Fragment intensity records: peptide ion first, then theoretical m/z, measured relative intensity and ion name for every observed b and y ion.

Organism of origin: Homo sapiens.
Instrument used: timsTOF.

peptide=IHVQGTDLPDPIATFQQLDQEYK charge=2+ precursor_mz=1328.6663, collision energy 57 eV
MZ: 350.219 | h: 60 | label: b3; MZ: 439.219 | h: 60 | label: y3; MZ: 478.277 | h: 68 | label: b4; MZ: 535.299 | h: 72 | label: b5; MZ: 567.277 | h: 52 | label: y4; MZ: 636.346 | h: 66 | label: b6; MZ: 682.304 | h: 48 | label: y5; MZ: 751.373 | h: 62 | label: b7
MZ: 795.388 | h: 10 | label: y6; MZ: 864.457 | h: 29 | label: b8; MZ: 923.447 | h: 50 | label: y7; MZ: 961.510 | h: 100 | label: b9; MZ: 1076.537 | h: 45 | label: b10; MZ: 1198.574 | h: 36 | label: y9; MZ: 1299.622 | h: 47 | label: y10; MZ: 1357.711 | h: 32 | label: b13

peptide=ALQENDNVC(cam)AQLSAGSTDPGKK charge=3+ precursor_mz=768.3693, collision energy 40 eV
MZ: 313.187 | h: 57 | label: b3; MZ: 429.282 | h: 40 | label: y4; MZ: 530.785 | h: 70 | label: y11++; MZ: 544.309 | h: 51 | label: y5; MZ: 645.357 | h: 77 | label: y6; MZ: 710.348 | h: 75 | label: y14++; MZ: 732.389 | h: 19 | label: y7; MZ: 789.410 | h: 67 | label: y8
MZ: 816.904 | h: 70 | label: y16++; MZ: 860.447 | h: 98 | label: y9; MZ: 884.411 | h: 30 | label: b8; MZ: 931.439 | h: 65 | label: y18++; MZ: 947.479 | h: 15 | label: y10; MZ: 995.960 | h: 100 | label: y19++; MZ: 1044.442 | h: 30 | label: b9; MZ: 1059.990 | h: 30 | label: y20++
MZ: 1060.563 | h: 20 | label: y11; MZ: 1188.622 | h: 17 | label: y12

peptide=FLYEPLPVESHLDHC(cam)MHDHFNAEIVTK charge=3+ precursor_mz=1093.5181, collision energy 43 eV
MZ: 248.160 | h: 59 | label: y2; MZ: 261.160 | h: 63 | label: b2; MZ: 347.229 | h: 61 | label: y3; MZ: 424.223 | h: 66 | label: b3; MZ: 460.313 | h: 50 | label: y4; MZ: 553.266 | h: 60 | label: b4; MZ: 656.832 | h: 100 | label: b11++; MZ: 763.403 | h: 55 | label: b6
MZ: 869.893 | h: 43 | label: y14++; MZ: 959.524 | h: 100 | label: b8; MZ: 1095.994 | h: 20 | label: y18++; MZ: 1160.515 | h: 58 | label: y19++; MZ: 1258.576 | h: 45 | label: y21++; MZ: 1363.644 | h: 62 | label: y23++; MZ: 1428.166 | h: 60 | label: y24++

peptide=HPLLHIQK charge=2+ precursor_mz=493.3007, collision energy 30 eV
MZ: 235.119 | h: 16 | label: b2; MZ: 275.171 | h: 30 | label: y2; MZ: 348.203 | h: 11 | label: b3; MZ: 388.255 | h: 15 | label: y3; MZ: 461.287 | h: 62 | label: b4; MZ: 525.314 | h: 32 | label: y4; MZ: 598.346 | h: 100 | label: b5; MZ: 638.398 | h: 27 | label: y5
MZ: 711.430 | h: 13 | label: b6; MZ: 751.482 | h: 30 | label: y6; MZ: 839.489 | h: 15 | label: b7; MZ: 848.535 | h: 47 | label: y7

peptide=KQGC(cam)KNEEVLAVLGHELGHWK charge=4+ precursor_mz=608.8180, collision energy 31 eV
MZ: 333.192 | h: 46 | label: y2; MZ: 423.200 | h: 99 | label: b7++; MZ: 453.733 | h: 88 | label: y7++; MZ: 470.251 | h: 51 | label: y3; MZ: 474.213 | h: 100 | label: b4; MZ: 487.722 | h: 69 | label: b8++; MZ: 588.320 | h: 45 | label: y10++; MZ: 593.798 | h: 63 | label: b10++
MZ: 602.308 | h: 35 | label: b5; MZ: 623.838 | h: 53 | label: y11++; MZ: 640.357 | h: 49 | label: y5; MZ: 680.380 | h: 64 | label: y12++; MZ: 729.914 | h: 46 | label: y13++; MZ: 735.393 | h: 59 | label: b13++; MZ: 769.399 | h: 68 | label: y6; MZ: 794.436 | h: 28 | label: y14++
MZ: 845.393 | h: 45 | label: b7; MZ: 906.458 | h: 41 | label: y7; MZ: 963.480 | h: 72 | label: y8; MZ: 1073.504 | h: 16 | label: b9; MZ: 1076.564 | h: 30 | label: y9; MZ: 1088.552 | h: 58 | label: y19++

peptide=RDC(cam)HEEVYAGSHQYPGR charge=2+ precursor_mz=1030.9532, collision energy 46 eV
MZ: 329.193 | h: 97 | label: y3; MZ: 432.166 | h: 97 | label: b3; MZ: 492.257 | h: 100 | label: y4; MZ: 569.225 | h: 37 | label: b4; MZ: 620.315 | h: 34 | label: y5; MZ: 698.267 | h: 85 | label: b5

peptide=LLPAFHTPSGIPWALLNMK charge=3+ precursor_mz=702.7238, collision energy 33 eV
MZ: 392.196 | h: 100 | label: y3; MZ: 486.770 | h: 76 | label: y8++; MZ: 505.280 | h: 64 | label: y4; MZ: 618.364 | h: 80 | label: y5; MZ: 679.393 | h: 47 | label: b6; MZ: 689.401 | h: 14 | label: y6; MZ: 856.453 | h: 86 | label: y15++; MZ: 875.481 | h: 42 | label: y7
MZ: 940.498 | h: 81 | label: y17++; MZ: 972.534 | h: 70 | label: y8; MZ: 997.040 | h: 73 | label: y18++; MZ: 1021.547 | h: 62 | label: b10; MZ: 1134.631 | h: 61 | label: b11; MZ: 1326.724 | h: 91 | label: y12

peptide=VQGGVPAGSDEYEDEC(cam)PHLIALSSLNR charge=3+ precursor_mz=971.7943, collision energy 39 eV
MZ: 228.134 | h: 61 | label: b2; MZ: 285.156 | h: 88 | label: b3; MZ: 342.177 | h: 100 | label: b4; MZ: 441.246 | h: 67 | label: b5; MZ: 538.298 | h: 82 | label: b6; MZ: 576.310 | h: 97 | label: y5; MZ: 609.336 | h: 65 | label: b7; MZ: 610.859 | h: 77 | label: y11++
MZ: 689.394 | h: 46 | label: y6; MZ: 690.874 | h: 74 | label: y12++; MZ: 753.389 | h: 68 | label: b9; MZ: 760.431 | h: 45 | label: y7; MZ: 873.515 | h: 37 | label: y8; MZ: 1077.476 | h: 62 | label: b20++; MZ: 1153.024 | h: 69 | label: y20++; MZ: 1188.542 | h: 11 | label: y21++
MZ: 1237.069 | h: 96 | label: y22++; MZ: 1343.624 | h: 71 | label: y25++

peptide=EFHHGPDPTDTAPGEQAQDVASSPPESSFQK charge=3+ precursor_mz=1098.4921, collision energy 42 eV
MZ: 596.304 | h: 57 | label: y5; MZ: 820.337 | h: 63 | label: b7; MZ: 822.399 | h: 73 | label: y7; MZ: 853.405 | h: 32 | label: y16++; MZ: 919.452 | h: 77 | label: y8; MZ: 1164.553 | h: 84 | label: y11; MZ: 1188.012 | h: 100 | label: b23++; MZ: 1305.549 | h: 14 | label: b12

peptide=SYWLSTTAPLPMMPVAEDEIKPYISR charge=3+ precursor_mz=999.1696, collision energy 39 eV
MZ: 437.182 | h: 10 | label: b3; MZ: 550.266 | h: 57 | label: b4; MZ: 635.351 | h: 82 | label: y5; MZ: 758.904 | h: 86 | label: y13++; MZ: 910.430 | h: 98 | label: b8; MZ: 995.013 | h: 90 | label: y17++; MZ: 1043.539 | h: 28 | label: y18++; MZ: 1223.621 | h: 100 | label: y22++
MZ: 1229.605 | h: 62 | label: b22++